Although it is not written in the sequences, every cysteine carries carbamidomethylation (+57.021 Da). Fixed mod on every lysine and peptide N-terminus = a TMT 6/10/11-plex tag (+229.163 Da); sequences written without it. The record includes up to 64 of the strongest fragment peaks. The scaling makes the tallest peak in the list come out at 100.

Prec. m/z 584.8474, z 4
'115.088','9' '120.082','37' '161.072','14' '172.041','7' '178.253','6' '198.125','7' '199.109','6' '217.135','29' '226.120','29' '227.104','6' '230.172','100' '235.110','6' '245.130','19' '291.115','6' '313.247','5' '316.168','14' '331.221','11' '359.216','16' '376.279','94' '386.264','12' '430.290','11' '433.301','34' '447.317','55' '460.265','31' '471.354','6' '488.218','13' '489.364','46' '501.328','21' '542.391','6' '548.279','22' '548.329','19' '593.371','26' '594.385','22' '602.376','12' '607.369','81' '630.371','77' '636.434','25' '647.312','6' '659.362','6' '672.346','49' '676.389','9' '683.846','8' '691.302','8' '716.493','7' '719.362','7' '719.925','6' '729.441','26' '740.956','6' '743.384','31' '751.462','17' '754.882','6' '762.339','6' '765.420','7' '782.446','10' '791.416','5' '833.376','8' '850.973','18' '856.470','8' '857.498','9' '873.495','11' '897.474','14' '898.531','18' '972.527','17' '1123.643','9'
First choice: ETPDALKPQFDFLK
Match confidence: 0.99
PTMs: only the fixed ones | Chemical formula: C101[13C]12H177N20[15N]3O29 | Calculated monoisotopic mass: 2335.3396 Da | Mass error: +8.9 ppm | Backbone bonds with an ion: 11 of 13 | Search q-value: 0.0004 | Taxon: Desulfitobacterium hafniense | Neutral mass: 2335.360 Da | Residues whose order the peaks leave open: P3-D4, P8-Q9
Fragment ions: 120.082 immonium F, 198.125 internal PQ-CO, 199.109 internal TP, 226.120 internal PQ, 230.172 whole tag, 331.221 a1, 359.216 b1, 376.279 y1, 460.265 b2, 471.354 y2-H2O, 488.218 internal PQFD, 489.364 y2, 542.391 internal ALK, 607.369 b7++, 636.434 y3, 672.346 b4, 719.925 b9++, 740.956 y8++, 743.384 b5, 751.462 y4, 850.973 b11++, 856.470 b6, 898.531 y5, 1123.643 y7

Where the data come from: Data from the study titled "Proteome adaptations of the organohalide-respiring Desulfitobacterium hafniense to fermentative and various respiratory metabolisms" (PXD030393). The sample originates from Desulfitobacterium hafniense DCB-2. The sample: strain: DCB-2; material: cells; extract: OFF-Gel peptide fraction; fraction: 02. For digestion, trypsin was used. The instrument in this experiment was Orbitrap Fusion Lumos; ions were fragmented by HCD.